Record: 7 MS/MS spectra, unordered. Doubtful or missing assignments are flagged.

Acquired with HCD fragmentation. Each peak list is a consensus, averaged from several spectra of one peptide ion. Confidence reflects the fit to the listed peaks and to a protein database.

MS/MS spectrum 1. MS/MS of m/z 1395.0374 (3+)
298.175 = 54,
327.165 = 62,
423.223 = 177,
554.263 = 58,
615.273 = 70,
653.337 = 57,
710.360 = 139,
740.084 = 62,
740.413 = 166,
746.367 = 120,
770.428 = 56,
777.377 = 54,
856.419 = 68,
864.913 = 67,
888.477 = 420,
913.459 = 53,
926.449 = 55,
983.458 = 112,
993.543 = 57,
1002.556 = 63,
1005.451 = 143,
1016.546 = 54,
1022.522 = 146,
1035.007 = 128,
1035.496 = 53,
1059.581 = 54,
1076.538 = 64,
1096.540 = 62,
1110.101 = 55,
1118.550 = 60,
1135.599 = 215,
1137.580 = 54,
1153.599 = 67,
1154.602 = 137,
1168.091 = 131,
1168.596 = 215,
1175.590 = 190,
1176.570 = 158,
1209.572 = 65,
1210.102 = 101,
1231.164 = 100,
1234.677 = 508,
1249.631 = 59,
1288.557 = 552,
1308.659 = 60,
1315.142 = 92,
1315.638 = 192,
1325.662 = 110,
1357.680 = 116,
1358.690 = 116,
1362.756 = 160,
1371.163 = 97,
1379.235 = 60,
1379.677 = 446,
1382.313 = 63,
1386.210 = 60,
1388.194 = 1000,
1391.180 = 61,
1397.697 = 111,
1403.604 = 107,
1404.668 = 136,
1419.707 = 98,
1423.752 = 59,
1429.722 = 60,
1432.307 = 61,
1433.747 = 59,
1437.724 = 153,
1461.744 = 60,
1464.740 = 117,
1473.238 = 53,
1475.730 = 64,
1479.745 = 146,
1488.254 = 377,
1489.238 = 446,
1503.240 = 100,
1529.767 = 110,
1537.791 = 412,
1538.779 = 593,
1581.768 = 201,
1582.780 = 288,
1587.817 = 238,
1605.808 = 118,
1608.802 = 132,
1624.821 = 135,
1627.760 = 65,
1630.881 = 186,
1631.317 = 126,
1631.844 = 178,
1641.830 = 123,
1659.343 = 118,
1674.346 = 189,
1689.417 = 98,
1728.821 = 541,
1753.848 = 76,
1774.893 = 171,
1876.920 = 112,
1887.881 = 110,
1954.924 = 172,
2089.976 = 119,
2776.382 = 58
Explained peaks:
298.18 int(TVP)
888.48 y(8)
1016.55 y(9)
1135.60 y(10)-18
1153.60 y(10)
1249.63 y(11)-18
1379.68 y(25)-17^2+
1388.19 y(25)^2+
1437.72 y(26)^2+
1479.75 y(27)-17^2+
1488.25 y(27)^2+
1537.79 y(28)^2+
1630.88 y(30)^2+
1674.35 y(31)^2+
1753.85 y(15)
Suggested sequence: QSSGLYSLSSVVTVPSSSLGTQTYIC[Carbamidomethyl]NVNHKPSNTKVDK (fairly high, 90%)
PTMs: carbamidomethylation on C26 | Share of listed intensity explained: 26%

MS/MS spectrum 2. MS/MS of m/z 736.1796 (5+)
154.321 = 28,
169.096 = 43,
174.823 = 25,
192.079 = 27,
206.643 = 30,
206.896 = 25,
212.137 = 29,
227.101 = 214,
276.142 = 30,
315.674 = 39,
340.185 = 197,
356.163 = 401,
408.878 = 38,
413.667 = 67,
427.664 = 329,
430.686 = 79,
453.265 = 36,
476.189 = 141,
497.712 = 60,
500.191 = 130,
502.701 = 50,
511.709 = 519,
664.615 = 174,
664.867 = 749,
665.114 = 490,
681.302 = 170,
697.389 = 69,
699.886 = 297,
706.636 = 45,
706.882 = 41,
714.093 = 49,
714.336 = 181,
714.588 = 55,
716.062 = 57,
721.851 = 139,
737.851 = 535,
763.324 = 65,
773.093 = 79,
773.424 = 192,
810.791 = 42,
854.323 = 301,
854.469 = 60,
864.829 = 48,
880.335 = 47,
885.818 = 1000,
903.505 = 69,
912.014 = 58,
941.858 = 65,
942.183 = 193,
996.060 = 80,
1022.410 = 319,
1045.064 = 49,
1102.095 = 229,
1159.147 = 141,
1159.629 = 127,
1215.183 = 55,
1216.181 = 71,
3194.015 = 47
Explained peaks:
169.10 int(PA)
227.10 int(PE)
340.19 int(PEL)
427.66 b(7)^2+
453.27 int(PELL)
476.19 b(8)^2+
500.19 b(4)
502.70 b(9)-18^2+
511.71 b(9)^2+
681.30 b(12)^2+
699.89 y(12)^2+
716.06 y(19)^3+
737.85 b(13)^2+
773.42 y(13)^2+
854.32 b(7)
885.82 y(24)^3+
903.51 y(15)^2+
941.86 y(26)^3+
942.18 y(26)^3+ iso1
1022.41 b(9)
1045.06 y(18)^2+
1102.10 y(20)^2+
1215.18 y(22)^2+
Suggested sequence: THTC[Carbamidomethyl]PPC[Carbamidomethyl]PAPELLGGPSVFLFPPKPKDTLM[Oxidation]ISR (medium, 80%)

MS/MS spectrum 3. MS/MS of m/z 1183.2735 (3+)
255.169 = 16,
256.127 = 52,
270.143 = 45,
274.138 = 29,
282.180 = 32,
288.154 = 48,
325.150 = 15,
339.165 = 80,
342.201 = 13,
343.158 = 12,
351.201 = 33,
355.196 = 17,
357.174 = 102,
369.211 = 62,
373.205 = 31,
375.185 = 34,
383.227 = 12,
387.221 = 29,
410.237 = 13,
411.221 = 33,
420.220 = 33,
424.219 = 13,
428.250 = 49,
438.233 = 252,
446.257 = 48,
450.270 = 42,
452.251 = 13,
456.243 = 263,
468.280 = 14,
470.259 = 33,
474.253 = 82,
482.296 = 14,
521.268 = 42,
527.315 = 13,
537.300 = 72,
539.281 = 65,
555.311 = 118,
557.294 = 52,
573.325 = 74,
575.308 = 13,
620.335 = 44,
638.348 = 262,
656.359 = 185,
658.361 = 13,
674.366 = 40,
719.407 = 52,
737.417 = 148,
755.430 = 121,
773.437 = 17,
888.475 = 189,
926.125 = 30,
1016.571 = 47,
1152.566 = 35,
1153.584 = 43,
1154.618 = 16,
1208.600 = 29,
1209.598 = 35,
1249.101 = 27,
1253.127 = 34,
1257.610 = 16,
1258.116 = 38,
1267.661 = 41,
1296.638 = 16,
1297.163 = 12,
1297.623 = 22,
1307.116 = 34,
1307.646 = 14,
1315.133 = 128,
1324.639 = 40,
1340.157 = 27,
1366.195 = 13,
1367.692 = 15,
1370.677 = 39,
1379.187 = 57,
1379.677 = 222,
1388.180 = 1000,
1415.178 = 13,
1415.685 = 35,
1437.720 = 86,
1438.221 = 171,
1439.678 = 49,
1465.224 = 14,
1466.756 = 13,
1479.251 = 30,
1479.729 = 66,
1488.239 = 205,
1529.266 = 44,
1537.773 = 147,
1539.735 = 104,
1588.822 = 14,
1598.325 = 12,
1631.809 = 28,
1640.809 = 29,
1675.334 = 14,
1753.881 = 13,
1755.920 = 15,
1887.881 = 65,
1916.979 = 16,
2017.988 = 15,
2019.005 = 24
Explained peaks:
256.13 int(SSV-18)
270.14 b(3)-18
274.14 int(SSV)
288.15 b(3)
357.17 b(4)-18
373.21 int(SSVV)
375.19 b(4)
387.22 int(LSSV)
446.26 a(5)
456.24 b(5)-18
474.25 b(5)
555.31 b(6)-18
573.33 b(6)
656.36 b(7)-18
674.37 b(7)
755.43 b(8)-18
773.44 b(8)
888.48 y(8)
1016.57 y(9)
1152.57 y(20)^2+
1257.61 b(24)-18^2+
1258.12 b(24)-17^2+
1267.66 y(11)
1370.68 b(26)-17^2+
1379.19 b(26)^2+
1379.68 y(25)-17^2+
1388.18 y(25)^2+
1437.72 y(26)^2+
1438.22 y(26)^2+ iso1
1479.25 y(27)-18^2+
1479.73 b(28)^2+
1488.24 y(27)^2+
1529.27 y(28)-17^2+
1537.77 y(28)^2+
1640.81 y(14)
1753.88 y(15)
2017.99 y(17)
2019.01 y(17) iso1
Suggested sequence: SLSSVVTVPSSSLGTQTYIC[Carbamidomethyl]NVNHKPSNTKVDK (high, 99%)
PTMs: carbamidomethylation on C20 | Share of listed intensity explained: 60%

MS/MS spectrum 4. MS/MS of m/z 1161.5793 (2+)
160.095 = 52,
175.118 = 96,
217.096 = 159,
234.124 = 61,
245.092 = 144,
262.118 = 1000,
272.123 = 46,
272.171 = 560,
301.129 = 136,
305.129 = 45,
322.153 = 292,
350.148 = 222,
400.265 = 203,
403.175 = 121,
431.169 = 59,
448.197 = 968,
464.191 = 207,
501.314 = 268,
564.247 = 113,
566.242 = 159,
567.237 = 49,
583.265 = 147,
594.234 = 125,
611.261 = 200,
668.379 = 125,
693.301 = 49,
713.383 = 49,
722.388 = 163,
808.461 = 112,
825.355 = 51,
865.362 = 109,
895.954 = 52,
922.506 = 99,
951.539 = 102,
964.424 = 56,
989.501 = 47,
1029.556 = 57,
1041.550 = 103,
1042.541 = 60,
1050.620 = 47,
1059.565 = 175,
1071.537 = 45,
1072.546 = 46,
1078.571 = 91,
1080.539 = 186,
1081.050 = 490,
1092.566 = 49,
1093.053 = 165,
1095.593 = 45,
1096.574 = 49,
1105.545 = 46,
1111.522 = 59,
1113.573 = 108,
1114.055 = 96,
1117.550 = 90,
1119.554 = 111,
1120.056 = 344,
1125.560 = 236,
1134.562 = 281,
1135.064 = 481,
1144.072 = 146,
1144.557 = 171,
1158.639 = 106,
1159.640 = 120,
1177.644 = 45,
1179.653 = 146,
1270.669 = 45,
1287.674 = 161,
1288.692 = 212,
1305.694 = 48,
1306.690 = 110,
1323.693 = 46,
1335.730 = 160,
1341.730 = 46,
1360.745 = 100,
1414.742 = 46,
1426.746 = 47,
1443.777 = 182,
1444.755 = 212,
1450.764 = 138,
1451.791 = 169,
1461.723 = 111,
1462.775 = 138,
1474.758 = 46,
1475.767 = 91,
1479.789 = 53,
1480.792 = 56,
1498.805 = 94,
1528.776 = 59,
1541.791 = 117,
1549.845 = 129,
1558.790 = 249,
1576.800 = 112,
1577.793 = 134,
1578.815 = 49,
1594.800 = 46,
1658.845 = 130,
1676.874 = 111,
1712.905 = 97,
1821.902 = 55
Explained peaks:
175.12 y(1)
234.12 a(2)
245.09 b(2)-17
262.12 b(2)
272.12 int(VDG)
272.17 y(2)
400.27 y(3)
431.17 b(3)-17
448.20 b(3)
464.19 int(NWY)
501.31 y(4)
564.25 int(WYVD)
583.27 a(4)
594.23 b(4)-17
611.26 b(4)
693.30 b(5)-17
825.36 b(6)
964.42 b(8)-17
1095.59 y(8)-18
1096.57 y(8)-17
1323.69 y(10)-18
1479.79 y(12)-18
1480.79 y(12)-18 iso1
1594.80 y(13)-18
Suggested sequence: FNWYVDGVEVHNAK[Hex]TKPR (high, 98%)
PTMs: a hexose on K14 | Share of listed intensity explained: 33%

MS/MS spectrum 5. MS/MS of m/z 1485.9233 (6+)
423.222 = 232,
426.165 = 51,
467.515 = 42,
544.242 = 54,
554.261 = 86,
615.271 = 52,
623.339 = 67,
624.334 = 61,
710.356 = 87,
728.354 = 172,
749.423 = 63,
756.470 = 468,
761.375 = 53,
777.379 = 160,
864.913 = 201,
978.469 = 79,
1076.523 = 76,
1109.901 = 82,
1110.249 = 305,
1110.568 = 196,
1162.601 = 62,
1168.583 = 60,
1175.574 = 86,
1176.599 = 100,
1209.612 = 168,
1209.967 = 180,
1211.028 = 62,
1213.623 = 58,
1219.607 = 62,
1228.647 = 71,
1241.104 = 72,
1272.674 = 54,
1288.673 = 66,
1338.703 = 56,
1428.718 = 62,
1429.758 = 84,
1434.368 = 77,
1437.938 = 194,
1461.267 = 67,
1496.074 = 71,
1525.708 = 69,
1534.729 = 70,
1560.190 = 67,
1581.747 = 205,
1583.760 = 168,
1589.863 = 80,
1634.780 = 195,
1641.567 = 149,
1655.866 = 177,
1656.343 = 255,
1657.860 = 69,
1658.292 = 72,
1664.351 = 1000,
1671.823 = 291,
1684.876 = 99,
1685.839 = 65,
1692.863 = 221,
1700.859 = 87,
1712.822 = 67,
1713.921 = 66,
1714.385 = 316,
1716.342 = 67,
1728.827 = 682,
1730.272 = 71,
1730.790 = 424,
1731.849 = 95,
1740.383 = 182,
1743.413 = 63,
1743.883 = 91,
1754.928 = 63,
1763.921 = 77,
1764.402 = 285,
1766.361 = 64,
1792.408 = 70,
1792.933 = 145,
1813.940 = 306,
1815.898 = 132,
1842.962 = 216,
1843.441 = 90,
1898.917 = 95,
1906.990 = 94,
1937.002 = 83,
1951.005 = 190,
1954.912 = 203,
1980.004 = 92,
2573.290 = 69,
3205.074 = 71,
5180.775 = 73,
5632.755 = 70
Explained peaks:
423.22 int(PEPV)
426.17 int(DYF)
544.24 b(7)-18
554.26 int(KDYF)
615.27 b(8)-18
623.34 int(PEPVTV)
728.35 b(9)-18
749.42 y(13)^2+
756.47 y(6)
864.91 b(17)^2+
1076.52 b(12)
1109.90 y(30)^3+
1110.25 y(30)^3+ iso1
1110.57 y(30)^3+ iso2
1175.57 b(13)
1176.60 y(32)^3+
1209.61 y(33)^3+
1209.97 y(33)^3+ iso1
1219.61 b(24)^2+
1428.72 y(25)^2+
1581.75 b(16)
1655.87 y(30)-17^2+
1656.34 b(33)^2+
1664.35 y(30)^2+
1713.92 y(31)^2+
1728.83 b(17)
1754.93 y(49)^3+
1764.40 y(32)^2+
1813.94 y(33)^2+
1815.90 b(36)-18^2+
1906.99 y(35)^2+
1954.91 b(19)
Suggested sequence: STSGGTAALGC[Carbamidomethyl]LVKDYFPEPVTVSWNSGALTSGVHTFPAVLQSSGLYSLSSVVTVPSSSLGTQTYICNVNHKPSNTKVDKRVEPK (low, 60%)

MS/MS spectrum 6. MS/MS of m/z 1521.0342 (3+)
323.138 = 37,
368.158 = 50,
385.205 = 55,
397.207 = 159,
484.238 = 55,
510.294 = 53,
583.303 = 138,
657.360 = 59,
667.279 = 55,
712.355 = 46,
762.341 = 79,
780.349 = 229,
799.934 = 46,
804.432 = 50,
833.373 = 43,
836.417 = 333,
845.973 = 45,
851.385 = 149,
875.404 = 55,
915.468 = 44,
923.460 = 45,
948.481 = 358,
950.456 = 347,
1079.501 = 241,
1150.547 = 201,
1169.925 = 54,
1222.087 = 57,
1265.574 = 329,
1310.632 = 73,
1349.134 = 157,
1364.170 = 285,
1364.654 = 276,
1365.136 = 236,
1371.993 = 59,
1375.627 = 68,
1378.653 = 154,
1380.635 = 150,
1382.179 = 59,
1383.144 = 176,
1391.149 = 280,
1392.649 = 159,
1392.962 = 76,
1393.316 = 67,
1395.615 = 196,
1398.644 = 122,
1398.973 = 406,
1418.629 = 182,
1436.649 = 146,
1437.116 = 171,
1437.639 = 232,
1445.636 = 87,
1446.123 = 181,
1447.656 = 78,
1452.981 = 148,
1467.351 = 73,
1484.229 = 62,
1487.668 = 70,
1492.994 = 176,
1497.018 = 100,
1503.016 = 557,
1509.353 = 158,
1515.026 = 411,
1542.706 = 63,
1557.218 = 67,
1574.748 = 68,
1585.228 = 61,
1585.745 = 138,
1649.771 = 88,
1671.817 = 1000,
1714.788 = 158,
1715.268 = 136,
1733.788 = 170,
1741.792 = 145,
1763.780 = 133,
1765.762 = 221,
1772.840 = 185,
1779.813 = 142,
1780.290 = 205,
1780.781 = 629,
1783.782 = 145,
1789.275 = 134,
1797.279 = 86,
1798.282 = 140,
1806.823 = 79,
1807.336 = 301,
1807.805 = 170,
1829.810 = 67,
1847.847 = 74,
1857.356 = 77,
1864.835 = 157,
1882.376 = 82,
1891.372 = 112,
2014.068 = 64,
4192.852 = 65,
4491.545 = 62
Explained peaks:
368.16 b(3)
397.21 y(3)
484.24 int(PSDIA)
510.29 y(4)
583.30 int(PSDIAV)
657.36 y(5)
667.28 b(6)
762.34 b(7)-18
780.35 b(7)
804.43 y(6)
833.37 b(8)-18
836.42 y(15)^2+
851.39 b(8)
948.48 y(8)
950.46 b(9)
1079.50 b(10)
1150.55 y(10)
1265.57 b(11)
1378.65 y(12)
1382.18 y(23)-18^2+
1391.15 y(23)^2+
1398.64 y(36)^3+
1398.97 y(36)^3+ iso1
1436.65 b(24)-18^2+
1437.12 b(24)-17^2+
1437.64 b(24)-17^2+ iso1
1445.64 b(24)^2+
1446.12 b(24)^2+ iso1
1515.03 p-18^3+
1542.71 b(26)^2+
1574.75 y(14)
1671.82 y(15)
1741.79 y(29)^2+
1763.78 b(16)-17
1772.84 y(16)
1780.78 b(16)
1797.28 y(30)-18^2+
1798.28 b(31)-18^2+
1807.34 b(31)^2+
1882.38 y(32)-18^2+
1891.37 y(32)^2+
Suggested sequence: GFYPSDIAVEWESNGQPENNYK[Hex]TTPPVLDSDGSFFLYSK (high, 99%)
PTMs: a hexose on K22 | Share of listed intensity explained: 55%

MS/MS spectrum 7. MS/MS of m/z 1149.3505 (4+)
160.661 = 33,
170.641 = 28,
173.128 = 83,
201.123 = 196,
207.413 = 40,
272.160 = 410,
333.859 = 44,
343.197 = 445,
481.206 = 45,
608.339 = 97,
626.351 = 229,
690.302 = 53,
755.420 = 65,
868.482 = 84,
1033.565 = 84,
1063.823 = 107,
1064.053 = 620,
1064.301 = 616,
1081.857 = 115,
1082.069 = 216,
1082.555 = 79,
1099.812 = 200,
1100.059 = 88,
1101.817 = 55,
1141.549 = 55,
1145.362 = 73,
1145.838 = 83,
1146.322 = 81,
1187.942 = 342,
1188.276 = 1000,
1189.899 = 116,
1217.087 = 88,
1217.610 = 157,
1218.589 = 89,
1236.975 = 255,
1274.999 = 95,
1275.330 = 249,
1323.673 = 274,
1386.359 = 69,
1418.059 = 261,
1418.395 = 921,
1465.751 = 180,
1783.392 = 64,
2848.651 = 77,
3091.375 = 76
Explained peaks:
173.13 a(2)
201.12 b(2)
272.16 b(3)
343.20 b(4)
608.34 b(7)-18
626.35 b(7)
868.48 b(9)-18
1033.57 b(10)
1187.94 y(31)^3+
1188.28 y(31)^3+ iso1
1236.98 y(32)^3+
1323.67 y(34)^3+
1418.06 y(37)^3+
1418.40 y(37)^3+ iso1
Suggested sequence: TVAAPSVFIFPPSDEQLKSGTASVVC[Carbamidomethyl]LLNNFYPREAKVQWK (low, 60%)